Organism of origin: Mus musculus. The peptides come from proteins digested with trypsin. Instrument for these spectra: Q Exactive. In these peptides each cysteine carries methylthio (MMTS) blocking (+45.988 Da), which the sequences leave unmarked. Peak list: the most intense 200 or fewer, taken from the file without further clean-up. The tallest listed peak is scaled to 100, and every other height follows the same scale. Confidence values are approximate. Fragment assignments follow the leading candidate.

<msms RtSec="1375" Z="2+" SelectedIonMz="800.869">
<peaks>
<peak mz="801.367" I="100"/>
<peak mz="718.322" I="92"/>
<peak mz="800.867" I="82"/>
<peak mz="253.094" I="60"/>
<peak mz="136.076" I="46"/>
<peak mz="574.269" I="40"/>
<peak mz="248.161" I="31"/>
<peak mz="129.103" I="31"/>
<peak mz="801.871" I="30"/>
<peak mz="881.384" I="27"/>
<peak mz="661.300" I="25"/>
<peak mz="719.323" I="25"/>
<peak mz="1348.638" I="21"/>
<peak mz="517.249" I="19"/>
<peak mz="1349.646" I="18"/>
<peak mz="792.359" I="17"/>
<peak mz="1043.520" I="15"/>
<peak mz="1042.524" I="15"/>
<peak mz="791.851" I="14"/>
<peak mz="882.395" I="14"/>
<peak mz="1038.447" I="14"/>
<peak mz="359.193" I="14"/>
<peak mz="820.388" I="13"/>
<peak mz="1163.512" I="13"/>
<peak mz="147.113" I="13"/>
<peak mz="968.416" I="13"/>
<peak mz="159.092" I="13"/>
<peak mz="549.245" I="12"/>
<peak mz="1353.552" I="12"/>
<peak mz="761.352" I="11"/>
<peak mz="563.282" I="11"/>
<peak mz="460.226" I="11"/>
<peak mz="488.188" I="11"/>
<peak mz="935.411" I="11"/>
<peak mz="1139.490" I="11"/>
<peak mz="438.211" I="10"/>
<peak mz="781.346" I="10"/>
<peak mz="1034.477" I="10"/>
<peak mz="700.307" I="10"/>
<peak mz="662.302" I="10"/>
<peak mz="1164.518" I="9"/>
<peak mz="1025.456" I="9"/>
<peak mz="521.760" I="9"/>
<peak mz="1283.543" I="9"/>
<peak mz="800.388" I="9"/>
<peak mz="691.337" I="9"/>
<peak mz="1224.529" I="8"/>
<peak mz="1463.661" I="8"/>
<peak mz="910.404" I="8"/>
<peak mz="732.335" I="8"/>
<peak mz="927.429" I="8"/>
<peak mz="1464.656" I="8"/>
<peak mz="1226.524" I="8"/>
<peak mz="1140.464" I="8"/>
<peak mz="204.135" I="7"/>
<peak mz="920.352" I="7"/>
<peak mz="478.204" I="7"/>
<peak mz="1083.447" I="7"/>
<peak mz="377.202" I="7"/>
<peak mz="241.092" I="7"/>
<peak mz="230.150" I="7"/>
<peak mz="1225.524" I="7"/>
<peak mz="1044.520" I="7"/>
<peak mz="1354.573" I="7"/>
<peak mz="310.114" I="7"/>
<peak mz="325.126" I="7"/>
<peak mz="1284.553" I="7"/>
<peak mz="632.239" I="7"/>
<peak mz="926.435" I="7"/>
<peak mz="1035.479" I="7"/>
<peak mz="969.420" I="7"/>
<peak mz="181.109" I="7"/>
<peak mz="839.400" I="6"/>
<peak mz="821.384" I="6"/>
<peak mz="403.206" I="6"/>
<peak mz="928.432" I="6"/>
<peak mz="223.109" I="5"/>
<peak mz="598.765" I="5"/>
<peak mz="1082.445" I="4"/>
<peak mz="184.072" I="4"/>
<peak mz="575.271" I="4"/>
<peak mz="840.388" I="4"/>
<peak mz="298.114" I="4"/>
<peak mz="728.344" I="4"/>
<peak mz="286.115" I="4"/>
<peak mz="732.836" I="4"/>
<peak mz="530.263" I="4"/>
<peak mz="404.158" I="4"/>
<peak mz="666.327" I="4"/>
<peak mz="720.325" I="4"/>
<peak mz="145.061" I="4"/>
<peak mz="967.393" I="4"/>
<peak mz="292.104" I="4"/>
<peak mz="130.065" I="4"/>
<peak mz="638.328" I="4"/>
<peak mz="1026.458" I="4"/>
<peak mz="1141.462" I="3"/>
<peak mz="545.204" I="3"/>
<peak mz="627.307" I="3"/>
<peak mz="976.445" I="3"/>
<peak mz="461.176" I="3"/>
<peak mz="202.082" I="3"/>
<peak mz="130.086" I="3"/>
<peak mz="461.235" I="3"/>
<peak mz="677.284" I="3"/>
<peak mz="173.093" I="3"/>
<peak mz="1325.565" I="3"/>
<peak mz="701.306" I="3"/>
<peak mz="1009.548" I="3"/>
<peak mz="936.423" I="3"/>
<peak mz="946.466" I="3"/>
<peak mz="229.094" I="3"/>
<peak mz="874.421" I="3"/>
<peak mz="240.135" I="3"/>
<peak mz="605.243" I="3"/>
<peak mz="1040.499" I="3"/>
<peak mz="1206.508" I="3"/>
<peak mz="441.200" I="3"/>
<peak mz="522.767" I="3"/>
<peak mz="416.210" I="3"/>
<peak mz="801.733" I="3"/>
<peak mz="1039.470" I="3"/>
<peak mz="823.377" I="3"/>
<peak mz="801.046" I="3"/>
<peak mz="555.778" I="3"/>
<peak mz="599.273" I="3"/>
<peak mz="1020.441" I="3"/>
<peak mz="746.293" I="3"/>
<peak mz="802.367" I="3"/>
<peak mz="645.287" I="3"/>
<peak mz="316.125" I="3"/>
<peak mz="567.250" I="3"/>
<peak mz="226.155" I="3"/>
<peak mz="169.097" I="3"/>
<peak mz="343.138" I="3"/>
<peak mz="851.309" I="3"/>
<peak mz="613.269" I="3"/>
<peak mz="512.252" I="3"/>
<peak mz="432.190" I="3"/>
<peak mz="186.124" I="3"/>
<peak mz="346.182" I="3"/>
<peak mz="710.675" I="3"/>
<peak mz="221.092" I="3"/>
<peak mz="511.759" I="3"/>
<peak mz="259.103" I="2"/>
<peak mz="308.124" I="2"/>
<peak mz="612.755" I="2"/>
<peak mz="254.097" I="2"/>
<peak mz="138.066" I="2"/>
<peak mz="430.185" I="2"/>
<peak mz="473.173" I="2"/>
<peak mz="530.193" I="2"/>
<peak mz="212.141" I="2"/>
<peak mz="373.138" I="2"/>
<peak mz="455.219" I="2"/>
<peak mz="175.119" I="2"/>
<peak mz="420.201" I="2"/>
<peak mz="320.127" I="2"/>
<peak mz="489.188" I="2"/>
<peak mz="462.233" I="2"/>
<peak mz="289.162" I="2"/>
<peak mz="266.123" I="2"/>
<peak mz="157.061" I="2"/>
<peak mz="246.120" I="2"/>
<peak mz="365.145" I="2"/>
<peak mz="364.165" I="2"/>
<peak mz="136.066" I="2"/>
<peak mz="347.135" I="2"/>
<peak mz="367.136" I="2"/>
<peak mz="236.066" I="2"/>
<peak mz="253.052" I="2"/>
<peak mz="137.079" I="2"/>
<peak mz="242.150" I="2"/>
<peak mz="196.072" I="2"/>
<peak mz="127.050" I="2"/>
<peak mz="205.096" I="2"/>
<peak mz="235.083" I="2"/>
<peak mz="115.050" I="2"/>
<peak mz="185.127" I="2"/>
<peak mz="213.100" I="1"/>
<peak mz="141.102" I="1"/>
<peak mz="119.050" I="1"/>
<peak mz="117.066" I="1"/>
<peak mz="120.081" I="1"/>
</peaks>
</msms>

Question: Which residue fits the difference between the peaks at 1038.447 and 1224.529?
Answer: It works out to 186.082, which fits tryptophan (W) (residue mass 186.079).

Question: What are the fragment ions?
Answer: 147.11 y1 +K, 248.16 y2 +T, 377.20 y3 +E, 563.28 y4 +W, 691.34 y6 +GA, 820.39 y7 +E, 935.41 y8 +D, 1034.48 y9 +V, 1163.51 y10 +E, 1348.64 y12 +GK, 1463.66 y13 +D, 732.34 y13 2+, 253.09 b2 +HD, 310.11 b3 +G, 438.21 b4 +K, 567.25 b5 +E, 666.33 b6 +V, 781.35 b7 +D, 910.40 b8 +E, 967.39 b9 +G, 1038.45 b10 +A, 1224.53 b11 +W, 612.76 b11 2+, 1353.55 b12 +E, 677.28 b12 2+, 129.10 y1-H2O, 130.09 y1-NH3, 230.15 y2-H2O, 359.19 y3-H2O, 235.08 b2-H2O, 292.10 b3-H2O, 420.20 b4-H2O, 549.25 b5-H2O, 1020.44 b10-H2O, 1206.51 b11-H2O, 882.40 a8, 1325.57 a12, 791.85 prec-H2O 2+, 792.36 prec-NH3 2+, 800.87 prec 2+, 373.14 internal DEGA, 159.09 W immonium, 254.10 b2 M+1, 732.84 y13 2+ M+1, 801.37 prec 2+ M+1, 801.87 prec 2+ M+2, 802.37 prec 2+ M+3, 821.38 y7 M+1, 936.42 y8 M+1, 1035.48 y9 M+1, 1164.52 y10 M+1, 1225.52 b11 M+1, 1226.52 b11 M+2, 1349.65 y12 M+1, 1464.66 y13 M+1

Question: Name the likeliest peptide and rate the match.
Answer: HDGKEVDEGAWETK
Certainty: 0.99
Looks chimeric with: ATPRPDSNSLASSAPATKDNPDGK, 3+, precursor 799.73. Ions: 173.09 b2, 204.14 y2, 416.21 y4, 638.33 b6, 645.29 y6, 839.40 b8, 874.42 y8, 926.44 b9